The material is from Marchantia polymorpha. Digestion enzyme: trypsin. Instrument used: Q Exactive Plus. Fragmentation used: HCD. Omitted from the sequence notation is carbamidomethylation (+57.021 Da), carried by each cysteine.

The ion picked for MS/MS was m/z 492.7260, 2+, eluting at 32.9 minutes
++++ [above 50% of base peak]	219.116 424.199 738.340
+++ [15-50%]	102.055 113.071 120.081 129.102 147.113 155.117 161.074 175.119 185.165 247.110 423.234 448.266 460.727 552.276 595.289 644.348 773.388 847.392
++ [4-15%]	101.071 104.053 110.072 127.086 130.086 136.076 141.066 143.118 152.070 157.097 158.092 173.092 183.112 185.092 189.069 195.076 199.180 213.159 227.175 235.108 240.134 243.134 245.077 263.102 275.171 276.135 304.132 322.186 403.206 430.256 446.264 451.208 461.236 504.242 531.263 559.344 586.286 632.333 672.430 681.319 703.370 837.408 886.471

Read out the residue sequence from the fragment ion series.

The neutral mass of the precursor (m/z 492.7260, 2+) is 983.437 Da.

Beginning at water plus a proton (19.018), read the y ions from the C-terminus:
y1 175.119: +156.101 = R
y2 322.186: +147.067 = F
y3 423.234: +101.048 = T
y4 552.276: +129.042 = E
y5 681.319: +129.043 = E
y6 738.340: +57.021 = G
y7 837.408: +99.068 = V
Beyond the last y ion, up to the whole peptide (MH+): 147.04 = M(+15.99)

b-ion ladder, read starting at the N-terminus, from a single proton (1.007):
b2 247.110: +246.103 = a gap that may be M(+15.99) + V (this step gives no order)
b3 304.132: +57.022 = G

The peptide in the match is M(ox)VGEETFR, at 983.438 Da by calculation.

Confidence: 99%
Peak assignments:
175.12,y1
322.19,y2
423.23,y3
552.28,y4
681.32,y5
738.34,y6
837.41,y7
247.11,b2
304.13,b3
158.09,y1-NH3
183.11,b2-CH4SO
240.13,b3-CH4SO
219.12,a2
276.14,a3
460.73,precursor-CH4SO 2+
102.06,imm. E
104.05,imm. M
120.08,imm. F
Probably mixed in: VLELQNNR (2+), giving b2 213.16, y3 403.21, y4 531.26, y5 644.35, y6 773.39, y7 886.47